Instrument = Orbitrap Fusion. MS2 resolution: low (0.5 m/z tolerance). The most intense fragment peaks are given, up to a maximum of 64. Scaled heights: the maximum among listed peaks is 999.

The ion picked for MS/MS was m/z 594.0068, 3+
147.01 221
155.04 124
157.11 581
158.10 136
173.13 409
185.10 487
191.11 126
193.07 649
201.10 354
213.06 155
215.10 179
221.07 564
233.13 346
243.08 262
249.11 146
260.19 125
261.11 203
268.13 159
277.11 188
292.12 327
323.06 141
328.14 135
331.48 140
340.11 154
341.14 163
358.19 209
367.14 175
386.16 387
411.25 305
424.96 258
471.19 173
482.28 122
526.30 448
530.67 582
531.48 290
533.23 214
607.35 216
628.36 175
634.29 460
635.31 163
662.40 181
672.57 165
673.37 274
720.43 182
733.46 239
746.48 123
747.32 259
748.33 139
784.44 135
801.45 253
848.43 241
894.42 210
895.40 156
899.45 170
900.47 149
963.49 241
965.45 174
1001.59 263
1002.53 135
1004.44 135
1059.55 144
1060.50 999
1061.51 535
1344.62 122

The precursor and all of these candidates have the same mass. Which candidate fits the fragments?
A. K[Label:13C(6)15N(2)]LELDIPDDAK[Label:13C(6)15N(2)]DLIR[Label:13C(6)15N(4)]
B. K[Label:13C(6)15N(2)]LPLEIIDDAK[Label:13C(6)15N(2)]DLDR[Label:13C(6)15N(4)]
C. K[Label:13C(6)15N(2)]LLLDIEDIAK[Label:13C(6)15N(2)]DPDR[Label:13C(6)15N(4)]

A
b and y ions matched: 15 for A, 2 for B and 4 for C.

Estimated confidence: 0.99
Annotation: y1 185.10, b2-NH3 233.13, y3 411.25, y7 2+ 424.96, y8 2+ 482.28, y4 526.30, y9 2+ 530.67, b5 607.35, y5 662.40, b6 720.43, y6 733.46, y7 848.43, y8 963.49, y9 1060.50, y9 13C 1061.51